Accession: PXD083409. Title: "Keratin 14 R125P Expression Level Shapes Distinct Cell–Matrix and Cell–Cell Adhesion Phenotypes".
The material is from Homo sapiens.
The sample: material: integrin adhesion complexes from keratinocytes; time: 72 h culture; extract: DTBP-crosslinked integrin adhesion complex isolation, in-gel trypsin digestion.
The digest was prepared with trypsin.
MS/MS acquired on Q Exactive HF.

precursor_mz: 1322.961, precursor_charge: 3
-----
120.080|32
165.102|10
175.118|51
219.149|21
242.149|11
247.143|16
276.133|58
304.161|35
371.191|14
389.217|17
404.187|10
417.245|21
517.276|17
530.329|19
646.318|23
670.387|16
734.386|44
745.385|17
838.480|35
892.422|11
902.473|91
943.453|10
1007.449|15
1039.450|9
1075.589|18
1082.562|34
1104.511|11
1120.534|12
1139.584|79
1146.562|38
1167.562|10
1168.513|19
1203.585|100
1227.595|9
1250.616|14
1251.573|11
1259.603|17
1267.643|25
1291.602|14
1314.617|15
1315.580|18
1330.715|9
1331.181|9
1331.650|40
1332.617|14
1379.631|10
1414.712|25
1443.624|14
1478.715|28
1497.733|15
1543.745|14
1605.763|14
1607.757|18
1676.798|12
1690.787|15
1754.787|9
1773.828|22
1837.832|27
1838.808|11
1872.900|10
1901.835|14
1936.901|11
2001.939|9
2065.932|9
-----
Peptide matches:
1. FVSSSSSGAYGGGYGGVLTASDGLLAGNEK[Carbamidomethyl]LTM[Oxidation]QNLNDR [35%]
Peaks accounted for: 175.118 y1 +R | 404.187 y3 +ND | 517.276 y4 +L | 1007.449 y8 | 1120.534 y9 +L | 1605.763 y13 | 1676.798 y14 +A | 1167.562 y21(2+) | 1497.733 y29(2+) | 1773.828 y35(2+) | 247.143 b2 +FV | 371.191 y6-H2O(2+) | 943.453 y8-CH4SO | 219.149 a2 | 120.080 imm F